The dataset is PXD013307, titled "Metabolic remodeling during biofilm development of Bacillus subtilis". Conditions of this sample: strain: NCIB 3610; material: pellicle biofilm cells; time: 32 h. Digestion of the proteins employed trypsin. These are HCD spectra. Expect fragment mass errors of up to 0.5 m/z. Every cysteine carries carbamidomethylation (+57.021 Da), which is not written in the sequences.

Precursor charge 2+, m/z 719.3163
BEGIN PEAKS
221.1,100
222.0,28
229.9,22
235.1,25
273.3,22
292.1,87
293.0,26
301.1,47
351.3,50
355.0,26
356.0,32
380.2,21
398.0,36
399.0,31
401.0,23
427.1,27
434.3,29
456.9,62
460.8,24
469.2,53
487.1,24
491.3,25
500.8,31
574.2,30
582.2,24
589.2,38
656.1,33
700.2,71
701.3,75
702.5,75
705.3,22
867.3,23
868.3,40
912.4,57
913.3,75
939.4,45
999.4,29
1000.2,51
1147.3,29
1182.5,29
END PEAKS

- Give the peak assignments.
  y3 +MQR	434.3
y5 +HE	700.2
y7 +PD	912.4
y7 2+	456.9
y8 +S	999.4
b2 +GY	221.1
b3 +A	292.1
y8-H2O 2+	491.3

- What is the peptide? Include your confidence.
  GYAFSPDHEMQR
Estimated probability: 99%

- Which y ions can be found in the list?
  y3, y5, y7 and y8.

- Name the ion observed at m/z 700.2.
  The m/z 700.2 peak is y5, meaning the last 5 residues (HEMQR), charge 1+.